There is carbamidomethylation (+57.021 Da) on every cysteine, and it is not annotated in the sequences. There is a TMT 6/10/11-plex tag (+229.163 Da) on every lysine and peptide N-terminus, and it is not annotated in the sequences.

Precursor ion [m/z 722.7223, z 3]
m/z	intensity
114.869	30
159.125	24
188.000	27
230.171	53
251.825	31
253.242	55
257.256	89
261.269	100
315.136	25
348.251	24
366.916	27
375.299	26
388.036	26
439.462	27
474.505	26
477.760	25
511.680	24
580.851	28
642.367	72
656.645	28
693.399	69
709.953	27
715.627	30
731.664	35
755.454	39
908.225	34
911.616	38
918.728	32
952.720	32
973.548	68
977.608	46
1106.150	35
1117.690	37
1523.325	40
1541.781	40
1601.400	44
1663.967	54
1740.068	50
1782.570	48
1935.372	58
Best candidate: IPSDLFAMSGPQTSEK
ID confidence: 90%
Close rivals: none in contention
Molecular formula: C90[13C]8H158N20[15N]2O30S
Intensity explained: 18%
Bond coverage: 4 of 15
From protein: Fibulin-1 (MGAL_10B031799, A0A8B6GX54)
Position in protein: 717-732
Species: Mytilus galloprovincialis
Observed mass: 2165.145 Da
Residues the ladder does not order: I1-D4, F6-A7, M8-Q12, T13-K16
Ion assignments:
m/z 642.367: b4
m/z 693.399: y4
m/z 973.548: b7
m/z 230.171: intact tag
m/z 755.454: b5

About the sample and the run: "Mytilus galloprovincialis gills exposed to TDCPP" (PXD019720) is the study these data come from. The biological source of the sample is Mytilus galloprovincialis. Sample conditions: run type: fraction series; material: gills; mixed conditions: control, solvent control (acetone) and TDCPP 10 µg/L at 7 and 28 days; extract: high pH reversed-phase peptide fraction; fraction: fraction 6. Digested with trypsin. Instrument: LTQ Orbitrap Elite.